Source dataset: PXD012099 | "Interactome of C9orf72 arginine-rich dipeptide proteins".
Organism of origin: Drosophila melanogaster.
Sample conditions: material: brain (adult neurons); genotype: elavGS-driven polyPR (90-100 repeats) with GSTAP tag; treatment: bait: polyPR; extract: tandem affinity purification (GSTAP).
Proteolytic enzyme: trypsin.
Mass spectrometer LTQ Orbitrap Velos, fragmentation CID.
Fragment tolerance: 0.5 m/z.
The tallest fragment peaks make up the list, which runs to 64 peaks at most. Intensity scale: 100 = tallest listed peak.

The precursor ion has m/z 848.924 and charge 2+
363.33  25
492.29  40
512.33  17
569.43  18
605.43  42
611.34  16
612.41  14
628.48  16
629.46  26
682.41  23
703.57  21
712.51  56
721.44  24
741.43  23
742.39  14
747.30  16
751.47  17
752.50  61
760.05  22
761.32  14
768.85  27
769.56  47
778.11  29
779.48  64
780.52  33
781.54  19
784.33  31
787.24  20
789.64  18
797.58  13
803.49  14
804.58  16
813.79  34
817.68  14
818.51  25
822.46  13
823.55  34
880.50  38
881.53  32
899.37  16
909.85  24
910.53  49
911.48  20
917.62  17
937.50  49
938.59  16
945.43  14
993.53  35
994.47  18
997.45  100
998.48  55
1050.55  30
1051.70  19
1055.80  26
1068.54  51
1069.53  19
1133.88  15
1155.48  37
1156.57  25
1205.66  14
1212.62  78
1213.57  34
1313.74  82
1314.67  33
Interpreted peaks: 363.33 = y3+; 492.29 = y4+; 605.43 = y5+; 611.34 = b7-H2O+; 629.46 = b7+; 682.41 = b8-H2O+; 721.44 = y14++; 752.50 = y6+; 778.11 = y15++; 813.79 = y16++; 823.55 = y7+; 910.53 = y8+; 911.48 = y8+ isotope; 945.43 = b11+; 997.45 = y9+; 998.48 = y9+ isotope; 1050.55 = y10-H2O+; 1051.70 = y10-H2O+ isotope; 1068.54 = y10+; 1069.53 = y10+ isotope; 1155.48 = y11+; 1156.57 = y11+ isotope; 1205.66 = b13+; 1212.62 = y12+; 1213.57 = y12+ isotope; 1313.74 = y13+; 1314.67 = y13+ isotope
Top hit: AALQTGSASSAFLEDTK
Conf.: very high, 99%
Monoisotopic mass: 1695.8315 Da
Share of listed intensity explained: 53%
Backbone bonds with an ion: 14 of 16